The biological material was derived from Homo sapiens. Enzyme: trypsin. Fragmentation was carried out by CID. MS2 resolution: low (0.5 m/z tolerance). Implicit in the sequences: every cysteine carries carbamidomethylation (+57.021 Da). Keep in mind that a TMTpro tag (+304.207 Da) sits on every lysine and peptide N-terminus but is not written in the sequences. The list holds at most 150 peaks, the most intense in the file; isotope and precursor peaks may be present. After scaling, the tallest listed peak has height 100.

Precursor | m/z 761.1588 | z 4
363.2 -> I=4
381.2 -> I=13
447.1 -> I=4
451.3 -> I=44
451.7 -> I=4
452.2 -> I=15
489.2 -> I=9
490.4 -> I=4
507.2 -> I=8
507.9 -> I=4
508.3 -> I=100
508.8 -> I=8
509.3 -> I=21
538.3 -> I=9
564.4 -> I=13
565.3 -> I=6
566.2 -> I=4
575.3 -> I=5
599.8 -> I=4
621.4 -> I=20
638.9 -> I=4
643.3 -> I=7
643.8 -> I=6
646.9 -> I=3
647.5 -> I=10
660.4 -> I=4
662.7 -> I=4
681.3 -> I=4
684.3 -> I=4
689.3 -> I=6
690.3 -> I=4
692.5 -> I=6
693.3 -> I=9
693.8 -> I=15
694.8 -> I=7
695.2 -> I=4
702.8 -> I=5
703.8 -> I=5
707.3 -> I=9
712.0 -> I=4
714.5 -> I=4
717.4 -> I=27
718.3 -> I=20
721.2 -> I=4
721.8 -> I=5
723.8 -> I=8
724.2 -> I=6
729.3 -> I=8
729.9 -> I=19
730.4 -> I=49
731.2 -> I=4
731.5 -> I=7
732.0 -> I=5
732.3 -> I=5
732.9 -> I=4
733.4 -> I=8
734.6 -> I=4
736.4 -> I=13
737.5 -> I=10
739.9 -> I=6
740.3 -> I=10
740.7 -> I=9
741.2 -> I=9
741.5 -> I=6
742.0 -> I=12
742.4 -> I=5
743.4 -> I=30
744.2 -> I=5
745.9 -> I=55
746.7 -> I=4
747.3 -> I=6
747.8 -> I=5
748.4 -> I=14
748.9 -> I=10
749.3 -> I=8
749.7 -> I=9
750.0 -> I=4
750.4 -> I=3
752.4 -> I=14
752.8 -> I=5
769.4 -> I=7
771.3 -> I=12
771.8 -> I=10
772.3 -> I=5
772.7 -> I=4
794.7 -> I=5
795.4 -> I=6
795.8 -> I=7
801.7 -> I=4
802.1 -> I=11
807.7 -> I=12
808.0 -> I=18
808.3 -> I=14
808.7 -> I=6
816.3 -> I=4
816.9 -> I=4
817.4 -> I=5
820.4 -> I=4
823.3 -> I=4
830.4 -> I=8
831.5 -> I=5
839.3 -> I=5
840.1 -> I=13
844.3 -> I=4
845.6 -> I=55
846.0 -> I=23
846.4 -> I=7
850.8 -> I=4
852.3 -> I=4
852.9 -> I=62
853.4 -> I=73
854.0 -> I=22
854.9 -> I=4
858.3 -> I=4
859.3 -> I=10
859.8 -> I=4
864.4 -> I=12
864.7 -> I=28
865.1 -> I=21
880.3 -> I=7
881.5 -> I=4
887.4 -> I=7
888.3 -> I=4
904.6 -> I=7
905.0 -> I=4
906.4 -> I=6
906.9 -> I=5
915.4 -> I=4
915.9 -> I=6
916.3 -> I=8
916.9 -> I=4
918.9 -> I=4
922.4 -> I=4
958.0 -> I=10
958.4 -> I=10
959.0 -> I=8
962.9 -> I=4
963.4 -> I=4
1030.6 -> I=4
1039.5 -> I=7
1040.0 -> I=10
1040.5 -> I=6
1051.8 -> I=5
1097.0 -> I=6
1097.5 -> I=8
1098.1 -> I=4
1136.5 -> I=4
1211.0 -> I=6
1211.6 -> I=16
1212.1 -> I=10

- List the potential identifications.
  AQQIHSQTSQQYPLYDLDLGK (0.99)

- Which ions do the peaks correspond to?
  y1 = 451.3, y2 = 508.3, y3 = 621.4, y4 = 736.4, y7++ = 564.4, b7 = 1097.5, b10++ = 707.3, b11++ = 771.3, b12++ = 853.4, b14++ = 958.0, b15++ = 1040.0

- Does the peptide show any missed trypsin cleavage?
  No missed sites.

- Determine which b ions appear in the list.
  b7, b10, b11, b12, b14 and b15.

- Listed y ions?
  y1, y2, y3, y4 and y7.

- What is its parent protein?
  Desmoplakin (DSP, P15924), residues 835 to 855.